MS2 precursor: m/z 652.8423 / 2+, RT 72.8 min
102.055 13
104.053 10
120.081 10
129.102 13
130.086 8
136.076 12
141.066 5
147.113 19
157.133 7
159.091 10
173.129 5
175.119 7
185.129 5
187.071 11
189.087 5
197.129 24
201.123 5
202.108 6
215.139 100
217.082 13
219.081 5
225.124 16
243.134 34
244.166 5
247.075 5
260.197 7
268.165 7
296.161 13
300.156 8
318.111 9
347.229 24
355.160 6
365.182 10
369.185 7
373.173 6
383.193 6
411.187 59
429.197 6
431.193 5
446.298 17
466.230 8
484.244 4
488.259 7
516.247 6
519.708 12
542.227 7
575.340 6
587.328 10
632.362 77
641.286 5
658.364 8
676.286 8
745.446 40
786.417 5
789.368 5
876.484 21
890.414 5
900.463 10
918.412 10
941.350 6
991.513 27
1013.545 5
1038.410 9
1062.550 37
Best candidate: ELADMIGEVSIK - 0.99
Modifications: none
Elemental formula: C56H97N13O20S
Theoretical neutral mass: 1303.6694 Da
Precursor mass error: +0.5 ppm
Share of listed intensity explained: 71%
Bond coverage: 10 of 11
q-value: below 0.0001
From protein: Hyaluronan/mRNA-binding protein domain-containing protein (Esi_0378_0023, D7FZM3)
Neutral mass: 1303.670 Da
Labelled peaks: 102.055 is a1 | 104.053 is imm(M) | 129.102 is y1-H2O | 130.086 is y1-NH3 | 147.113 is y1 | 157.133 is LA-CO internal | 173.129 is SI-CO internal | 185.129 is LA internal | 187.071 is AD internal | 201.123 is SI internal | 215.139 is a2 | 219.081 is DM-CO internal | 225.124 is b2-H2O | 243.134 is b2 | 247.075 is DM internal | 260.197 is y2 | 296.161 is b3-H2O | 300.156 is LAD internal | 318.111 is ADM internal | 347.229 is y3 | 373.173 is GEVS internal | 411.187 is b4-H2O | 429.197 is b4 | 431.193 is LADM internal | 446.298 is y4 | 542.227 is b5-H2O | 575.340 is y5 | 632.362 is y6 | 745.446 is y7 | 876.484 is y8 | 991.513 is y9 | 1062.550 is y10

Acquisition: The material is from Ectocarpus siliculosus. Experimental condition: strain: Ec32; material: histones from isolated nuclei; extract: acid-extracted histones, SDS-PAGE gel band, protease digest. Digested with trypsin. The instrument in this experiment was Q Exactive HF-X; ions were fragmented by HCD.